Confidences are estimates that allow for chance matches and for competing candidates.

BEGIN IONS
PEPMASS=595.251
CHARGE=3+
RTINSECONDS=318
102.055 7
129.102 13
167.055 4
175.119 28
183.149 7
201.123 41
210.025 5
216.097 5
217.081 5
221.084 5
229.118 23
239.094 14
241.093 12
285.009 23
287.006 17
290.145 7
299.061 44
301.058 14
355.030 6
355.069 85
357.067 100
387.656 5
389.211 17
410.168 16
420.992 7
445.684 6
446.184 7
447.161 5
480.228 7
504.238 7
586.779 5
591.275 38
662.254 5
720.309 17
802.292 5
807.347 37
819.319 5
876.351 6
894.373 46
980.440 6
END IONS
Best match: VESQM(+15.99)NNASSESDVDR [99%]
Mods: oxidation on M5
Chemical formula: C67H110N22O33S
Calculated mass: 1782.7326 Da
Intensity explained: 40%
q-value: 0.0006
From protein: LIM-type zinc finger-containing protein (DDB_G0290575, Q54FV6)
Species: Dictyostelium discoideum
Fragment assignments:
894.373: y8
201.123: a2
591.275: y5
807.347: y7
175.119: y1
229.118: b2
389.211: y3
720.309: y6
290.145: y2
102.055: imm. E
504.238: y4
819.319: b7
802.292: b7-NH3
662.254: y12-NH3++
447.161: int(M(+15.99)NNA)

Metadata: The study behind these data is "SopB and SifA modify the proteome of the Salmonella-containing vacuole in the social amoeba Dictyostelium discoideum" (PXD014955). Species in the dataset: Dictyostelium discoideum and Salmonella enterica subsp. enterica serovar Typhimurium str. 14028S. The sample: fraction: gel slice 4. Enzyme: trypsin. Recorded with HCD fragmentation (instrument: Q Exactive).